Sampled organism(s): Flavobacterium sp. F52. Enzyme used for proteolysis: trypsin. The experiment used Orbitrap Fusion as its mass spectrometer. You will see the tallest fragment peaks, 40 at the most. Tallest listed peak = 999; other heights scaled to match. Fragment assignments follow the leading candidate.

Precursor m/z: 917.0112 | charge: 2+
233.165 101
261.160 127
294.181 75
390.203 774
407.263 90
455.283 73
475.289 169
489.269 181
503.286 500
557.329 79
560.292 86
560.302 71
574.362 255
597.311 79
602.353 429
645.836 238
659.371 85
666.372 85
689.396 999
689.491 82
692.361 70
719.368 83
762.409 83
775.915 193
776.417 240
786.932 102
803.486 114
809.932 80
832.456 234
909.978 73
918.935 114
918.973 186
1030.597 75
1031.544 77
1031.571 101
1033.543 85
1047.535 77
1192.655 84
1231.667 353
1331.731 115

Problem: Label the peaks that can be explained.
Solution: y6 689.396, b3 390.203, b4 503.286, b5 602.353, y12 1231.667, a5 574.362, a4 475.289, b2 261.160, y15++ 786.932, a2 233.165, y3 407.263, b6 659.371, b10 1031.544, y2 294.181, y9 1030.597, int(LEIV) 455.283

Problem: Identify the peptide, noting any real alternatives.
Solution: FLEIVGGSDLLPNALFK, 0.99

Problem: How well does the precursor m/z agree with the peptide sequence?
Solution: Computed m/z 917.0115, giving -0.3 ppm error.

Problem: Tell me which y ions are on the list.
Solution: y2, y3, y6, y9, y12 and y15.

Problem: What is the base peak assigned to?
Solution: m/z 689.396 is identified as y6, representing the last 6 residues (PNALFK), charge 1+.